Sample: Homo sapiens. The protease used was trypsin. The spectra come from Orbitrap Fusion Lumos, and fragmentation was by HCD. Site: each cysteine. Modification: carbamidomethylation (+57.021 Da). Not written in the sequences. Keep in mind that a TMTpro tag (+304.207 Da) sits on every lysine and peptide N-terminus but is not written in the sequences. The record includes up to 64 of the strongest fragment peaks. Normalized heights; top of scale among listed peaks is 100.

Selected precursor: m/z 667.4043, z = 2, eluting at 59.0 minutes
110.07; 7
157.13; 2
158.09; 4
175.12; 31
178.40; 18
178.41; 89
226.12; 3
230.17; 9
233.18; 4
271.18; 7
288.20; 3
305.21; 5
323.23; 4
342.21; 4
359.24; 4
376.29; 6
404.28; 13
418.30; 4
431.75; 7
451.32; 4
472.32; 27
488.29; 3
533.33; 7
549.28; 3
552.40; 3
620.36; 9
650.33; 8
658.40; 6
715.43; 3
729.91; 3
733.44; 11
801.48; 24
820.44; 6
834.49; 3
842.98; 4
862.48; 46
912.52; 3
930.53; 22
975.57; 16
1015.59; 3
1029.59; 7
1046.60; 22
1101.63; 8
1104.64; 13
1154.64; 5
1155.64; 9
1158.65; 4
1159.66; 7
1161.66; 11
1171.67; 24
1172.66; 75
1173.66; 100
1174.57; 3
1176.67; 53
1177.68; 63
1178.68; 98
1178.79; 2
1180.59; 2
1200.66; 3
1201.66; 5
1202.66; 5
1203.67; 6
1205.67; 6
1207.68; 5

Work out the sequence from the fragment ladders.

From precursor m/z 667.4043 and charge 2+, the neutral mass comes to 1332.794 Da.

Take water plus a proton (19.018) as the start and read the y series from the C-terminus:
y1 175.12: +156.10 = R
y2 288.20: +113.08 = L/I
y3 359.24: +71.04 = A
y4 472.32: +113.08 = L/I
y 801.48: +329.16 = an unresolved gap
y 930.53: +129.05 = E
From the last y ion to the intact peptide (MH+): 403.27 = V with the terminal +304.21

b ions in order from the N-terminus, measured from a proton (1.007):
b1 404.28: +403.27 = V with the terminal +304.21
b2 533.33: +129.05 = E
b3 620.36: +87.03 = S
b4 733.44: +113.08 = L/I
b5 862.48: +129.04 = E
b6 975.57: +113.09 = L/I
b7 1046.60: +71.03 = A
Beyond the last b ion, up to the whole peptide (MH+, less water): 269.19 = possibly L/I + R (order not shown)

The peptide assignment is VESLELAIR, for which the calculated mass is 1332.794 Da. Note that the steps do not separate L from I.

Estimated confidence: almost certain
Ions assigned:
158.09  y1-NH3
175.12  y1
271.18  y2-NH3
288.20  y2
305.21  intact tag
342.21  y3-NH3
359.24  y3
376.29  a1
404.28  b1
472.32  y4
533.33  b2
620.36  b3
658.40  parent-H2O(2+)
715.43  b4-H2O
733.44  b4
801.48  y7
834.49  a5
862.48  b5
912.52  y8-H2O
930.53  y8
975.57  b6
1046.60  b7